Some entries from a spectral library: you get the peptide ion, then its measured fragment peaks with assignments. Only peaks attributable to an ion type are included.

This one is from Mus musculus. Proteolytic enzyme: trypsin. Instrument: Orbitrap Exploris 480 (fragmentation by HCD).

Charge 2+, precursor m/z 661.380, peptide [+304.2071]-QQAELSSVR
<158.094, 18> (y1-NH3+)
<175.120, 100> (y1+)
<257.163, 10> (y2-NH3+)
<274.190, 8> (y2+)
<305.217, 8> (tag ion)
<433.277, 22> (b1+)
<448.254, 12> (y4+)
<561.339, 52> (b2+)
<632.373, 16> (b3+)
<652.374, 9> (precursor-H2O++)
<690.382, 9> (y6+)
<761.419, 63> (b4+)
<874.505, 13> (b5+)
<889.481, 31> (y8+)
<1030.557, 11> (b7-H2O+)
ID confidence: very strong

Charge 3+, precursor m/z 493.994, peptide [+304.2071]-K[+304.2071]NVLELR
<158.094, 19> (y1-NH3+)
<175.120, 91> (y1+)
<288.205, 100> (y2+)
<305.216, 16> (tag ion)
<426.286, 21> (b2++)
<475.821, 27> (b3++)
<532.365, 25> (b4++)
<596.886, 28> (b5++)
<743.445, 15> (y6+)
ID confidence: very strong

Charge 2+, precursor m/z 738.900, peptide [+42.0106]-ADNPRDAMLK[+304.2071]
<305.217, 31> (tag ion)
<451.324, 95> (y1+)
<564.409, 45> (y2+)
<567.840, 25> (y7++)
<596.284, 26> (b5+)
<624.862, 100> (y8++)
<694.285, 26> (b6-NH3+)
<695.451, 35> (y3+)
<711.311, 65> (b6+)
<765.324, 23> (b7-NH3+)
<766.488, 36> (y4+)
<881.517, 32> (y5+)
<913.390, 23> (b8+)
<998.479, 34> (a9+)
<1026.475, 33> (b9+)
ID confidence: very strong